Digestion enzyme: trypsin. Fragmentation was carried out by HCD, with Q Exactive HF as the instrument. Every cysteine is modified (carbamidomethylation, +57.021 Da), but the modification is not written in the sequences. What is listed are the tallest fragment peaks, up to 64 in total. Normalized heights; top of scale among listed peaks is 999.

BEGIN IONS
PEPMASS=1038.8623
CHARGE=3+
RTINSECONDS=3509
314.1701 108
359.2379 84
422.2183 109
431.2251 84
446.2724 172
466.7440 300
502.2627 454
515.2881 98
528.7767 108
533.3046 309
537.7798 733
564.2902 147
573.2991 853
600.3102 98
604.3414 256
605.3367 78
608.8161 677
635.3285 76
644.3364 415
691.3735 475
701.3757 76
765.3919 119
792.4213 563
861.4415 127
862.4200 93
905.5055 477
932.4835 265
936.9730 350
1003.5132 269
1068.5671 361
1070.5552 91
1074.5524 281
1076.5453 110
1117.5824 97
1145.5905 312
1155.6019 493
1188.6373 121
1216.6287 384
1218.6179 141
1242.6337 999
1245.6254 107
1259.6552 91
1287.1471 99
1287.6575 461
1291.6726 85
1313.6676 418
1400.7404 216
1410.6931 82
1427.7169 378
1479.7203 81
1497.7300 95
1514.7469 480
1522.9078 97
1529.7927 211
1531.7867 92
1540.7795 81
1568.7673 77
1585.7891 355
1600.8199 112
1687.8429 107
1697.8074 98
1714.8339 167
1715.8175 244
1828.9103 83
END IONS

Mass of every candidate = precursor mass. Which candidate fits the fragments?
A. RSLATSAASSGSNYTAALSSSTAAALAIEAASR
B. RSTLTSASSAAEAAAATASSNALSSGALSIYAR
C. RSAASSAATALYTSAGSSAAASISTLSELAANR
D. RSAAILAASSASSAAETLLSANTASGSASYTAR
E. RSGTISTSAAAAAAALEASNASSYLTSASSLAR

The answer is E. Tally of matched b and y ions: 5 for A, 1 for B, 3 for C, 2 for D and 35 for E.

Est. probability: 99%
Identified fragments: 1242.6337: y12, 573.2991: b13^2, 537.7798: b12^2, 608.8161: b14^2, 792.4213: y8, 1155.6019: y11, 1514.7469: y15, 905.5055: y9, 691.3735: y7, 1287.6575: b15, 502.2627: b11^2, 1313.6676: y13, 644.3364: b15^2, 1216.6287: b14, 1427.7169: y14, 1068.5671: y10, 1585.7891: y16, 936.9730: b21^2, 1145.5905: b13, 533.3046: y5, 466.7440: b10^2, 1074.5524: b12, 1003.5132: b11, 932.4835: b10, 604.3414: y6, 1400.7404: b16, 1529.7927: b17, 446.2724: y4, 1714.8339: y17, 564.2902: b13-H2O^2, 861.4415: b9, 1188.6373: a14, 765.3919: b17^2, 1600.8199: b18, 422.2183: b9-H2O^2, 528.7767: b12-H2O^2, 314.1701: int(ALE), 515.2881: b5, 600.3102: b14-NH3^2, 1697.8074: y17-NH3, 1497.7300: y15-NH3, 359.2379: y3, 431.2251: b9^2, 1410.6931: y14-NH3, 1568.7673: y16-NH3, 635.3285: b15-H2O^2